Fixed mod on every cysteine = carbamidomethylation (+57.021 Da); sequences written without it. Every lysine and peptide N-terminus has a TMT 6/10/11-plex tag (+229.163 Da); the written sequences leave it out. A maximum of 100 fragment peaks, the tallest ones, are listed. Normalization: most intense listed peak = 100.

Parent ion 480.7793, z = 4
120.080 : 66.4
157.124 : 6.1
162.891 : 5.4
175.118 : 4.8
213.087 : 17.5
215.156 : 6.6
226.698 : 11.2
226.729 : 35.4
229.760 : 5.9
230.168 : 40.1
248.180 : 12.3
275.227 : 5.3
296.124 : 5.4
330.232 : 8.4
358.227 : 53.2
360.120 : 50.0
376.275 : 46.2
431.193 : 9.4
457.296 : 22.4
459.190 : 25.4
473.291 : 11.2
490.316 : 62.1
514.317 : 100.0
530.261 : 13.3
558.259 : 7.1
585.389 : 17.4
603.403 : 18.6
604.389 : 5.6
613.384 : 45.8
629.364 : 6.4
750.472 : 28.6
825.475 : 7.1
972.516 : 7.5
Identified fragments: y1+ +K = 376.28, y2+ +N = 490.32, y3+ +L = 603.40, y4+ +F = 750.47, b1+ +Q = 358.23, b2+ +V = 457.30, b3+ +G = 514.32, b4+ +V = 613.38, b6+ +PD = 825.48, b7+ +M[Oxidation] = 972.52, y2-NH3+ = 473.29, y3-H2O+ = 585.39, a1+ = 330.23, int PD = 213.09, int PDM[Oxidation] = 360.12, int VPDM[Oxidation] = 459.19, int PDM[Oxidation]VV = 558.26, immonium F = 120.08, tag ion = 230.17
Candidates:
  QVGVPDM[Oxidation]VVFLNK, near certain
Formula: C82[13C]8H148N18[15N]2O23S; Monoisotopic mass: 1919.0956 Da; Share of listed intensity explained: 83%; Cleavages seen: 10 of 12; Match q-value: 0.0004; Measured neutral mass: 1919.088 Da

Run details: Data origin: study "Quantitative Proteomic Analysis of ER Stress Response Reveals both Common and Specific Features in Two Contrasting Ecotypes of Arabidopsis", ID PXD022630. The biological material was derived from Arabidopsis thaliana. The sample: material: whole seedlings. Protein cleavage by trypsin. MS instrument: Q Exactive | fragmentation: HCD.